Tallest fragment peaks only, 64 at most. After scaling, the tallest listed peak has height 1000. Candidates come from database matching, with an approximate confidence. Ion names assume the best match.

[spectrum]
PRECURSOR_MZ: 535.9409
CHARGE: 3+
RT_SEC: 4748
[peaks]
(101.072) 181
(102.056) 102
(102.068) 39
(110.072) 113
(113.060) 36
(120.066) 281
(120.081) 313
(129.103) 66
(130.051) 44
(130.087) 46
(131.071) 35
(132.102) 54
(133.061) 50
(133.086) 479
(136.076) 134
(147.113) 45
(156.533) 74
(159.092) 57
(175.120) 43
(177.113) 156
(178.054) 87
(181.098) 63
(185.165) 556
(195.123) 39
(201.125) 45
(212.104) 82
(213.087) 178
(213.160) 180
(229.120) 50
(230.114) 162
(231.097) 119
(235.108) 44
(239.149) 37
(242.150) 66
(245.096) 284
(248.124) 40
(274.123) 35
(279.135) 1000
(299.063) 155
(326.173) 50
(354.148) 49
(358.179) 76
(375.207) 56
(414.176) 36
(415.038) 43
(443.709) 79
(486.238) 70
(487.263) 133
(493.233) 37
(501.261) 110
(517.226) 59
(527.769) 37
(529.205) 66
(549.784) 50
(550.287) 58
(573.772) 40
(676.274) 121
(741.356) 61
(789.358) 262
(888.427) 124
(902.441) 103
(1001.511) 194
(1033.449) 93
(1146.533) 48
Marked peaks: 101.072 -> Q immonium, 102.056 -> y1-H2O, 110.072 -> H immonium, 120.066 -> y1, 120.081 -> F immonium, 185.165 -> a2, 213.160 -> b2, 230.114 -> y2-H2O, 231.097 -> y2-NH3, 248.124 -> y2, 358.179 -> LPM[Oxidation] internal, 414.176 -> FEH internal, 486.238 -> PM[Oxidation]LQ internal, 501.261 -> b8^2, 529.205 -> DFEH internal, 549.784 -> b9^2, 550.287 -> b9^2 isotope, 741.356 -> b6, 888.427 -> b7, 1001.511 -> b8
Suggested sequence: VLDFEHFLPM[Oxidation]LQT
Confidence in the match: 99%
Also possible: n/a
Monoisotopic mass: 1604.7909 Da | Error: +6.2 ppm | Share of listed intensity explained: 38% | Bond coverage: 7 of 12 | Protein match: Myosin light polypeptide 6 (MYL6, P60660) | Position in protein: 64-76 | Measured neutral mass: 1604.801 Da

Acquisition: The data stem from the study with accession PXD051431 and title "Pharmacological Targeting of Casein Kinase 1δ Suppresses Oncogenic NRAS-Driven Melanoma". Sample species: Homo sapiens. The study asks how oncogenic NRAS Q61 mutants are stabilised in melanoma and identifies CK1δ and the deubiquitinase USP46 as regulators. Tandem affinity purification coupled to mass spectrometry was used to find interactors of FLAG-S-tagged NRAS Q61R and USP46, compared with an empty vector control, in melanoma cells. The sample: strain: SK-MEL-103; material: cells; treatment: bait: FLAG-S-NRAS Q61R; extract: tandem affinity purification (anti-FLAG then S-protein). Proteolysis was carried out with trypsin. The instrument in this experiment was Q Exactive; ions were fragmented by HCD.